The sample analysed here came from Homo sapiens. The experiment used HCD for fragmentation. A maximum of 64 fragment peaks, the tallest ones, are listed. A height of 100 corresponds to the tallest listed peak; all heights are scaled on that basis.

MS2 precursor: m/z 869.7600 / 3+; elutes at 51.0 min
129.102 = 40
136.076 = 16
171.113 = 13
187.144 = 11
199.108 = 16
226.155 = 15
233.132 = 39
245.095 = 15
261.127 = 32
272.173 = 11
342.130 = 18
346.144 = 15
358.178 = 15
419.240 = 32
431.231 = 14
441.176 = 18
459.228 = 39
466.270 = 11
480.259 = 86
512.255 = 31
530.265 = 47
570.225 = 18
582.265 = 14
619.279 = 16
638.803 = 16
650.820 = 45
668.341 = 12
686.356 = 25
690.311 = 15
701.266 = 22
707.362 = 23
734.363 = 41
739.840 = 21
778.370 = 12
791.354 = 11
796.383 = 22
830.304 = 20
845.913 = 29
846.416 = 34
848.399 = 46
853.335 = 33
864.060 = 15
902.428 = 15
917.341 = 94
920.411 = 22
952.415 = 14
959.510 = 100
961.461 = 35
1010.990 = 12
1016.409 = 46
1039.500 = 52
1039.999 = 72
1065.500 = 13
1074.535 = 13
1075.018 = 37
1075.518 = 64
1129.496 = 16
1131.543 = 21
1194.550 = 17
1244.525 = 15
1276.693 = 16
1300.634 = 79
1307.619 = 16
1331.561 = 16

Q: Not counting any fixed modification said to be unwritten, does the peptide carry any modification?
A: Yes, the peptide bears oxidation on M3.

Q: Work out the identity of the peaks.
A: 272.173 = y2 +PR | 419.240 = y3 +F | 734.363 = y5 +WE | 959.510 = y7 +PK | 480.259 = y7++ | 1074.535 = y8 +D | 1300.634 = y10 +PE | 650.820 = y10++ | 707.362 = y11++ +L | 961.461 = y15++ | 1010.990 = y16++ +V | 1039.500 = y17++ +G | 1075.018 = y18++ +A | 199.108 = b2 +TP | 346.144 = b3 +M(+15.99) | 459.228 = b4 +L | 530.265 = b5 +A | 686.356 = b7 +GV | 902.428 = b9 +SE | 1065.500 = b10 +Y | 1307.619 = b12 +EL | 466.270 = b5-CH4SO | 512.255 = b5-H2O | 668.341 = b7-H2O | 171.113 = a2 | 431.231 = a4 | 226.155 = internal PK | 233.132 = internal M(+15.99)L-CO | 245.095 = internal PM(+15.99) | 261.127 = internal M(+15.99)L | 342.130 = internal PED | 358.178 = internal PM(+15.99)L | 136.076 = imm. Y | 1039.999 = y17++ iso1 | 1075.518 = y18++ iso1

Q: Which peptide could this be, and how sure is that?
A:
1. TPM(+15.99)LAGVSEYELPEDPKWEFPR - 90%